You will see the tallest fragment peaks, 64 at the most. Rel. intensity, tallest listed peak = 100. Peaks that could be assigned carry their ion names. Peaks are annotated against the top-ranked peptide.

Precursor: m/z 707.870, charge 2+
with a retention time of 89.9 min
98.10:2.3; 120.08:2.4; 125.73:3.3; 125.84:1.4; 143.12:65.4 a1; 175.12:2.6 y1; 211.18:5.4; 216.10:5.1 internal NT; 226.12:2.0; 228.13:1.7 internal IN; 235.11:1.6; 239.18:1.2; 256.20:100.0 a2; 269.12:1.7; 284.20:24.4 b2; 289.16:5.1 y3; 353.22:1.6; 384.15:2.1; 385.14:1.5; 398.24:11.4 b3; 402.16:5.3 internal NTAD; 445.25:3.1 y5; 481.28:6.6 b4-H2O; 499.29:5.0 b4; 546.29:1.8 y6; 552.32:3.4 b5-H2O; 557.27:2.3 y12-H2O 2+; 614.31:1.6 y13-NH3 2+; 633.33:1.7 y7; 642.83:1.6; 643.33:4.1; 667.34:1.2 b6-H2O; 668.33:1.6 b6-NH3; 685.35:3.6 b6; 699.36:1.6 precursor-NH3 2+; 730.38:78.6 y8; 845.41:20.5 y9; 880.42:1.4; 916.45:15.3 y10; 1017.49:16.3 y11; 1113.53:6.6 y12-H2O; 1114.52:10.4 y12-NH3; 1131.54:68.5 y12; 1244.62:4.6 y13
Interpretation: (+57.02)-LINTADPSTGVGGR 55%
Measured neutral mass: 1413.725 Da

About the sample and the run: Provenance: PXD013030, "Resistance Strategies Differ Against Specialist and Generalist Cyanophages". Experimental condition: organism: Synechococcus; treatment: cyanophage infection. Digestion was done with trypsin. The spectra come from Q Exactive, and fragmentation was by HCD.